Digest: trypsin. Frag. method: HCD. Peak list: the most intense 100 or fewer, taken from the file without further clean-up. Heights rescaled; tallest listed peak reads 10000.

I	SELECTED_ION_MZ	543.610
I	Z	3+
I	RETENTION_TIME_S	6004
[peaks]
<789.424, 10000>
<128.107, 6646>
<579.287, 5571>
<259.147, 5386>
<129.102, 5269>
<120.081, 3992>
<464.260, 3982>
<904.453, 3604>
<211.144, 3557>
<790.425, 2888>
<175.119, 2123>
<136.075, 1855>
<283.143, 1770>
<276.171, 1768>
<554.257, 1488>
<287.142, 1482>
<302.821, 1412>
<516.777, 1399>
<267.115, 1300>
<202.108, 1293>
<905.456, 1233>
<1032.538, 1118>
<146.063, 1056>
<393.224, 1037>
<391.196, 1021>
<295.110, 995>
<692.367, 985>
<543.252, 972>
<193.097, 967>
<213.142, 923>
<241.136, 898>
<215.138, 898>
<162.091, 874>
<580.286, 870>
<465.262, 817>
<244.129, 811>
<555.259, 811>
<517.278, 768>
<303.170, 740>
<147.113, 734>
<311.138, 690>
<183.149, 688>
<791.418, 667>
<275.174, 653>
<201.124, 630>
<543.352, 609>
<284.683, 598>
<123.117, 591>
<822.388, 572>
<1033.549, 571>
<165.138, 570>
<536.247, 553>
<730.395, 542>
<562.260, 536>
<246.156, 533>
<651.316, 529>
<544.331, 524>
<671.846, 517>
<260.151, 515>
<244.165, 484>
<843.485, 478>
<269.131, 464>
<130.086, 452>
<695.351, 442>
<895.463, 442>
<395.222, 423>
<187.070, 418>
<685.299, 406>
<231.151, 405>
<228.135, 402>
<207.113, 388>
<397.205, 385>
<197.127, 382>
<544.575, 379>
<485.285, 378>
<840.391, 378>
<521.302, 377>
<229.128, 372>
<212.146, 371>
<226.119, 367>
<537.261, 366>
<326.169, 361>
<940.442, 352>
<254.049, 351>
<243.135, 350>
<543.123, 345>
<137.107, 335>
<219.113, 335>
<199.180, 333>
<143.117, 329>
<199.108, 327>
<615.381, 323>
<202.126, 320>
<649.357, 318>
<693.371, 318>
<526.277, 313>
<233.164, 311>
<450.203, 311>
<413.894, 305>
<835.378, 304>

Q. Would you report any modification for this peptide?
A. Yes, namely an acetaldehyde adduct on the N-terminus and oxidation on M2.

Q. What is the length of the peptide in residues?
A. 13 amino acid residues.

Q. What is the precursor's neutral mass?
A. A neutral mass of 1627.808 Da follows from (m/z − 1.00728) × 3.

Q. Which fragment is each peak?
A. 120.081 = F immonium, 136.075 = Y immonium, 175.119 = y(1), 183.149 = int(PL-CO), 187.070 = int(DA), 211.144 = int(PL), 212.146 = int(PL) isotope, 219.113 = int(AF), 229.128 = y(2)-NH3, 244.129 = int(KD), 246.156 = y(2), 259.147 = a(2), 260.151 = a(2) isotope, 269.131 = b(2)-H2O, 276.171 = int(FK), 283.143 = int(YF-CO), 287.142 = b(2), 311.138 = int(YF), 326.169 = int(DPL), 391.196 = int(FKD), 393.224 = y(3), 395.222 = y(7)++, 397.205 = int(PLDA), 450.203 = b(3), 464.260 = y(4), 465.262 = y(4) isotope, 516.777 = y(9)++, 517.278 = y(9)++ isotope, 554.257 = int(YFKD), 555.259 = int(YFKD) isotope, 562.260 = y(5)-NH3, 579.287 = y(5), 580.286 = y(5) isotope, 671.846 = y(11)++, 692.367 = y(6), 693.371 = y(6) isotope, 789.424 = y(7), 790.425 = y(7) isotope, 822.388 = b(6)-H2O, 840.391 = b(6), 904.453 = y(8), 905.456 = y(8) isotope, 1032.538 = y(9), 1033.549 = y(9) isotope

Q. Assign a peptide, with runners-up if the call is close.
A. [Delta:H(2)C(2)]-LM[Oxidation]YFKDPLDAFAR
Confidence: 0.85